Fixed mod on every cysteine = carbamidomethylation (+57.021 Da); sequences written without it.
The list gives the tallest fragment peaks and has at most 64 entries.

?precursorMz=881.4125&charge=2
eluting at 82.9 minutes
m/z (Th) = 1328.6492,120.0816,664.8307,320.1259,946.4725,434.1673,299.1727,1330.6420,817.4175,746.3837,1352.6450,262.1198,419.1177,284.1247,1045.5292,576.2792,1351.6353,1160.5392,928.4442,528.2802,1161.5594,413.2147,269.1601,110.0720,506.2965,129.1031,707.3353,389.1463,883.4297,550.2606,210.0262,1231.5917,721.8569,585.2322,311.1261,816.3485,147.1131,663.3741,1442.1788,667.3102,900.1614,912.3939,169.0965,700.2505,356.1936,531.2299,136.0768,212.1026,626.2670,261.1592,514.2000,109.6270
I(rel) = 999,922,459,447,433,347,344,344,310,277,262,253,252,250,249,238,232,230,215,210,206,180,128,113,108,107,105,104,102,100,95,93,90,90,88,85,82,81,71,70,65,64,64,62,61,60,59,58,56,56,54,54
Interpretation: DGFNPADVEAGLYGSHL
Chance of being right: 99%
Close rivals: nothing close
PTMs: none; Molecular formula: C78H112N20O27; Monoisotopic mass: 1760.8006 Da; Explained intensity: 68%; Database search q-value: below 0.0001; From protein: Methanethiol oxidase (SELENBP1, Q13228); Organism: Homo sapiens; Measured neutral mass: 1760.810 Da; Termini: one end was not made by the enzyme; Residues whose order the peaks leave open: D1-F3, G11-L12, H16-L17
Matched peaks: 269.1601: y2 +HL, 356.1936: y3 +S, 413.2147: y4 +G, 576.2792: y5 +Y, 746.3837: y7 +GL, 817.4175: y8 +A, 946.4725: y9 +E, 1045.5292: y10 +V, 1160.5392: y11 +D, 1231.5917: y12 +A, 1328.6492: y13 +P, 664.8307: y13(2+), 721.8569: y14(2+) +N, 320.1259: b3 +DGF, 434.1673: b4 +N, 531.2299: b5 +P, 816.3485: b8 +ADV, 928.4442: y9-H2O, 514.2000: b5-NH3, 585.2322: b6-NH3, 700.2505: b7-NH3, 169.0965: internal PA, 212.1026: internal NP, 262.1198: internal FN, 284.1247: internal PAD, 110.0720: immonium H, 120.0816: immonium F, 136.0768: immonium Y

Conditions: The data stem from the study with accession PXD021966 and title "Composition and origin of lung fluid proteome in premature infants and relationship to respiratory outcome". The analysed material came from Homo sapiens. Conditions of this sample: material: tracheal aspirate; clinical group: intubated premature infant with lung injury. The enzyme used for digestion was trypsin. For these measurements the instrument was Q Exactive and fragmentation was done by HCD.